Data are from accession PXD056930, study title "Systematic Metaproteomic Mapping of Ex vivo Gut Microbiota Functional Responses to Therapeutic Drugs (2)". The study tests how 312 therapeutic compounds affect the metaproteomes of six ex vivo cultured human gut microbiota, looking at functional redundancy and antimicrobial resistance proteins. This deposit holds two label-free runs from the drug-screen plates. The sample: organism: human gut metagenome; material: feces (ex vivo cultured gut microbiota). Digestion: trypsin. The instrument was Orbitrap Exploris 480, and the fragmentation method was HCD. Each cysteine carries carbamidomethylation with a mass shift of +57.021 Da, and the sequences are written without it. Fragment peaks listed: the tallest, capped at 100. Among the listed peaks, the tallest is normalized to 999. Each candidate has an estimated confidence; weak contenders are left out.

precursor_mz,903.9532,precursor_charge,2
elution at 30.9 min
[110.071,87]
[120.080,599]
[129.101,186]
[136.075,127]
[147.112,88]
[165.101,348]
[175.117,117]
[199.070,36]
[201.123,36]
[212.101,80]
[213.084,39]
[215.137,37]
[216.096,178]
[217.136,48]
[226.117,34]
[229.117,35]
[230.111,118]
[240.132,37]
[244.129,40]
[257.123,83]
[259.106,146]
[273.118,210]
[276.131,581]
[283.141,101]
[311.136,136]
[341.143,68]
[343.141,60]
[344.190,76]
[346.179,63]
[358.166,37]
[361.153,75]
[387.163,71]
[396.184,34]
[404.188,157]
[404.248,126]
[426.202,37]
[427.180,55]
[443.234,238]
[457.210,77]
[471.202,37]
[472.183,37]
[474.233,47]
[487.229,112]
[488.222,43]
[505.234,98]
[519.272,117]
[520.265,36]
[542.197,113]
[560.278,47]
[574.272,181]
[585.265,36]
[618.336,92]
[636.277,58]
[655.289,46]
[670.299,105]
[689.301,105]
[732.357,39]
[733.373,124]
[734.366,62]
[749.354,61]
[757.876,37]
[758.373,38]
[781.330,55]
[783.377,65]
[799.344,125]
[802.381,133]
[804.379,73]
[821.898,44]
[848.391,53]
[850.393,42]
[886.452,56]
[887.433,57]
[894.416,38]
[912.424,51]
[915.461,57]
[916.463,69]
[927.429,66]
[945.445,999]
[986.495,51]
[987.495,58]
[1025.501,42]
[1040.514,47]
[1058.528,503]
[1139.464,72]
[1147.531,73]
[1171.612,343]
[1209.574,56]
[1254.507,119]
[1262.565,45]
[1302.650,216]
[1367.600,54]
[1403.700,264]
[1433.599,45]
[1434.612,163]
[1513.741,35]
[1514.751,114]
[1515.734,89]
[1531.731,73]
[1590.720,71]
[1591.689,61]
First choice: FQQTMILPDN[Deamidated]VDKEK
Certainty: near certain, 99%
Modified residues: deamidation on N10
Molecular formula: C79H127N19O27S
Theoretical neutral mass: 1805.8870 Da
Precursor error: +2.7 ppm
Share of listed intensity explained: 56%
Bond coverage: 13 of 14
Order not shown by the fragments: F1-Q2
Fragment annotation: 147.112 y1 | 404.248 y3 | 519.272 y4 | 618.336 y5 | 733.373 y6 | 848.391 y7 | 945.445 y8 | 1058.528 y9 | 1171.612 y10 | 1302.650 y11 | 1403.700 y12 | 276.131 b2 | 404.188 b3 | 505.234 b4 | 636.277 b5 | 749.354 b6 | 1531.731 b13 | 129.101 y1-H2O | 927.429 y8-H2O | 1040.514 y9-H2O | 757.876 y13-NH3^2 | 259.106 b2-NH3 | 387.163 b3-NH3 | 487.229 b4-H2O | 1513.741 b13-H2O | 821.898 b14-H2O^2 | 212.101 QT-H2O internal | 213.084 PD internal | 230.111 QT internal | 244.129 DK internal | 257.123 QQ internal | 343.141 QTM-H2O internal | 346.179 TMI internal | 358.166 QQT internal | 361.153 QTM internal | 427.180 PDN[Deamidated]V internal | 474.233 QTMI internal | 670.299 PDN[Deamidated]VDK internal | 120.080 Imm-F | 758.373 y13-NH3^2 M+1